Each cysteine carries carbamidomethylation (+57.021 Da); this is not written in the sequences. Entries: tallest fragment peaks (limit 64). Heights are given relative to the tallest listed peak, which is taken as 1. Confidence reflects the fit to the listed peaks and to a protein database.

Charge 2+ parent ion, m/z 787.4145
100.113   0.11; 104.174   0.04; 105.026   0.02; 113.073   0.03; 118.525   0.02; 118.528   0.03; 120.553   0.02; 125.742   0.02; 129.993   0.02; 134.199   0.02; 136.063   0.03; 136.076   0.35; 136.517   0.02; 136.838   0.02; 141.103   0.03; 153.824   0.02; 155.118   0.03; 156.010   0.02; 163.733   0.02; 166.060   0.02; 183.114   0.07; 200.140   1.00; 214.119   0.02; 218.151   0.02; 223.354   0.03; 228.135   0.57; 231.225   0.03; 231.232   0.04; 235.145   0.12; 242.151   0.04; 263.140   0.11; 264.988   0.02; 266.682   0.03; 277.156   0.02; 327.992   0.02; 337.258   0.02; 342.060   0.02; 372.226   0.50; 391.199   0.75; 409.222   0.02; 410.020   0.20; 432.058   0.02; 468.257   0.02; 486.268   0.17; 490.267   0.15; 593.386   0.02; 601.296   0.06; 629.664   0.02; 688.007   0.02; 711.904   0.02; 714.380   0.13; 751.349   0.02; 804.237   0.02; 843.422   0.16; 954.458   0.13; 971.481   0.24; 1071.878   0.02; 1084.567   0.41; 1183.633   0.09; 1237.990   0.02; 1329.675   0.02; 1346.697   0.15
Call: unidentified

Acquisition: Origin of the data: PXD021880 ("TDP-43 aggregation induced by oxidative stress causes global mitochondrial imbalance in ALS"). Species sampled: Mus musculus. The digest was prepared with trypsin. Mass spectrometer: Q Exactive HF. Processing: isotope clusters collapsed and converted to charge 1; other peaks left as measured.